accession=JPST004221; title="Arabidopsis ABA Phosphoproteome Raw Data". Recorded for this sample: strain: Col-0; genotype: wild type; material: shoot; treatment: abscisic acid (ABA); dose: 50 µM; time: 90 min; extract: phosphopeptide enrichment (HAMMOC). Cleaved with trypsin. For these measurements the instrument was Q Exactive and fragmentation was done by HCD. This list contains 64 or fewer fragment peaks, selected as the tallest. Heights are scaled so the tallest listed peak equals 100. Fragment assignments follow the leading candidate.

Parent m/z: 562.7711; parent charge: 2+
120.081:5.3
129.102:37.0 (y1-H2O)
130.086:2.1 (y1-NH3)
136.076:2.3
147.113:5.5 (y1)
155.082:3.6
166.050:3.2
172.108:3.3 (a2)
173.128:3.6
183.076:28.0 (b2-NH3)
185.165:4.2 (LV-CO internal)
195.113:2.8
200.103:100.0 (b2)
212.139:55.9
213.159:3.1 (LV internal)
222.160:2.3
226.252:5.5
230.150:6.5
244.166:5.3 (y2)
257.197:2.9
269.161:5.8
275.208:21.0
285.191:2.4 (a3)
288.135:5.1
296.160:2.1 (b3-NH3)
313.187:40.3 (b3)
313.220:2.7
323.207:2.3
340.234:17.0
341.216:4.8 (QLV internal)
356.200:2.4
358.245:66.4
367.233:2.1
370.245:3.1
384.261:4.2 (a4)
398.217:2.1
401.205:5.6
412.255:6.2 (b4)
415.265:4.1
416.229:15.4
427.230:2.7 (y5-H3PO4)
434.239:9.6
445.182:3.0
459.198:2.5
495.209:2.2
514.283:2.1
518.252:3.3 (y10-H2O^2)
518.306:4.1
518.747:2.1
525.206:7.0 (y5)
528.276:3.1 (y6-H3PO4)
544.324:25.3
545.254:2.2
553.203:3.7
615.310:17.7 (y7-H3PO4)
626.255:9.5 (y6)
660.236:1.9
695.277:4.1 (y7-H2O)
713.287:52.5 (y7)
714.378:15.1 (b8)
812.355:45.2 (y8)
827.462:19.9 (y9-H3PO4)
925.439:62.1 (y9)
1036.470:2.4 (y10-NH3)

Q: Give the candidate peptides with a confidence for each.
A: AQLVSTGGS[Phospho]PK
P(correct): 0.85
Not ruled out: AQLVST[Phospho]GGSPK (0.15)
Too few site-determining ions to place the modification firmly.